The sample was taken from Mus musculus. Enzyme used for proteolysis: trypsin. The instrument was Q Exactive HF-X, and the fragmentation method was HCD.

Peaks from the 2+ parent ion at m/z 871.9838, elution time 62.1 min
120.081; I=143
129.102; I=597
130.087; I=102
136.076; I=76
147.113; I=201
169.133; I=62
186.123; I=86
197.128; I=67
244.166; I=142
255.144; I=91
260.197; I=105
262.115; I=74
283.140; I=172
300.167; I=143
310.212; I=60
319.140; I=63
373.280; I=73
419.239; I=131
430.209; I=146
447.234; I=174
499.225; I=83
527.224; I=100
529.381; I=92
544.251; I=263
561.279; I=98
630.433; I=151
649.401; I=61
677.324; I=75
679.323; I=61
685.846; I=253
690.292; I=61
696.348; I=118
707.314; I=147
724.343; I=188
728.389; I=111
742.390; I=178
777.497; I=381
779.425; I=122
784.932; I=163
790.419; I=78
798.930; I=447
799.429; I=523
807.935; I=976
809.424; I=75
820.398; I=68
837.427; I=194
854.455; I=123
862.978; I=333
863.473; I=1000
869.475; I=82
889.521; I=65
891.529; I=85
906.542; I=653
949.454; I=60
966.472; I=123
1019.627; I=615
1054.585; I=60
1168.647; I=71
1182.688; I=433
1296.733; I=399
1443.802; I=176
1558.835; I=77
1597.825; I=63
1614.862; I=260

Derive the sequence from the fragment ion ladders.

The precursor sits at m/z 871.9838 with charge 2+, so the neutral mass is 1741.953 Da.

y ladder, starting at 19.018 for water plus a proton, read from the C-terminus:
y1 147.113: +128.095 = K
y2 260.197: +113.084 = L/I
y3 373.280: +113.083 = L/I
y4 529.381: +156.101 = R
y5 630.433: +101.052 = T
y6 777.497: +147.064 = F
y7 906.542: +129.045 = E
y8 1019.627: +113.085 = L/I
y9 1182.688: +163.061 = Y
y10 1296.733: +114.045 = N
y11 1443.802: +147.069 = F
y13 1614.862: +171.060 = possibly G + N
Whole peptide (MH+) minus the last y ion: 128.10 = K

Here is the b series, read from the N-terminus and starting from a proton (1.007):
b2 186.123: +185.116 = possibly G + K
b3 300.167: +114.044 = N
b4 447.234: +147.067 = F
b5 561.279: +114.045 = N
b6 724.343: +163.064 = Y
b7 837.427: +113.084 = L/I
b8 966.472: +129.045 = E

The complement of y 1614.862 lies 57.02 from b 186.123: G

The matched sequence, KGNFNYIEFTRILK, has a theoretical mass of 1741.952 Da. The mass differences alone cannot distinguish L from I.

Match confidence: confident, 99%
Peak labels: 147.11 (y1), 260.20 (y2), 373.28 (y3), 529.38 (y4), 630.43 (y5), 777.50 (y6), 906.54 (y7), 1019.63 (y8), 1182.69 (y9), 1296.73 (y10), 1443.80 (y11), 779.43 (y12²⁺), 1614.86 (y13), 807.94 (y13²⁺), 186.12 (b2), 300.17 (b3), 447.23 (b4), 561.28 (b5), 724.34 (b6), 837.43 (b7), 966.47 (b8), 685.85 (b11²⁺), 742.39 (b12²⁺), 798.93 (b13²⁺), 129.10 (y1-H2O), 130.09 (y1-NH3), 889.52 (y7-NH3), 1597.83 (y13-NH3), 799.43 (y13-NH3²⁺), 283.14 (b3-NH3), 430.21 (b4-NH3), 544.25 (b5-NH3), 707.31 (b6-NH3), 820.40 (b7-NH3), 790.42 (b13-NH3²⁺), 419.24 (a4), 696.35 (a6), 862.98 (precursor-H2O²⁺), 863.47 (precursor-NH3²⁺), 319.14 (internal GNF), 120.08 (imm F), 136.08 (imm Y)